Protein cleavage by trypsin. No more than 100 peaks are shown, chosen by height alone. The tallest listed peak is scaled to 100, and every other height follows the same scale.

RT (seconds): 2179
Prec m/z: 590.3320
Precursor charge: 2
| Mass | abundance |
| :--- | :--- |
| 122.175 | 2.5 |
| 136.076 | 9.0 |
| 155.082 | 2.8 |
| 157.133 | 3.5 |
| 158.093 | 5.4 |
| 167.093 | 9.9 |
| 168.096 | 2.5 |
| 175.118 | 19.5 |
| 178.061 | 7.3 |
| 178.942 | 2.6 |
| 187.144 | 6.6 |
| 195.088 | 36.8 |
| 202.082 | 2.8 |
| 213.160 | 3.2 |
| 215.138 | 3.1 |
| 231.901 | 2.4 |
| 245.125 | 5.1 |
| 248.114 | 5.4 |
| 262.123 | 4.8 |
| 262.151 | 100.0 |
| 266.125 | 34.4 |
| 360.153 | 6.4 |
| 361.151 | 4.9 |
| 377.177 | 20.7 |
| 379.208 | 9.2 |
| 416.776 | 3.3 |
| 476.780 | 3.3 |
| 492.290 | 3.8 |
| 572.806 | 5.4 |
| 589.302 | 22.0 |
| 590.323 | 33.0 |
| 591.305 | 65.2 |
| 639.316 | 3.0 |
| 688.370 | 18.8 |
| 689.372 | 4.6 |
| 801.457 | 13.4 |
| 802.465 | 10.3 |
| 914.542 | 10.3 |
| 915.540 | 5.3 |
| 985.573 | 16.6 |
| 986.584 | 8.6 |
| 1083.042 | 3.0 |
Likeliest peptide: GHALLVGVGGSGR
Probability: 90%
Chemical formula: C50H86N18O15
Calculated monoisotopic mass: 1178.6520 Da
Precursor mass error: -2.2 ppm
Share of listed intensity explained: 41%
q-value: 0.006
Order not shown by the fragments: G1-H2, V6-G12
Peaks accounted for: 158.093 is y1-NH3, 167.093 is a2, 168.096 is a2 M+1, 175.118 is y1, 195.088 is b2, 202.082 is internal-GGS, 213.160 is internal-LV, 248.114 is b3-H2O, 266.125 is b3, 379.208 is b4, 492.290 is b5, 688.370 is y8, 689.372 is y8 M+1, 801.457 is y9, 802.465 is y9 M+1, 914.542 is y10, 915.540 is y10 M+1, 985.573 is y11, 986.584 is y11 M+1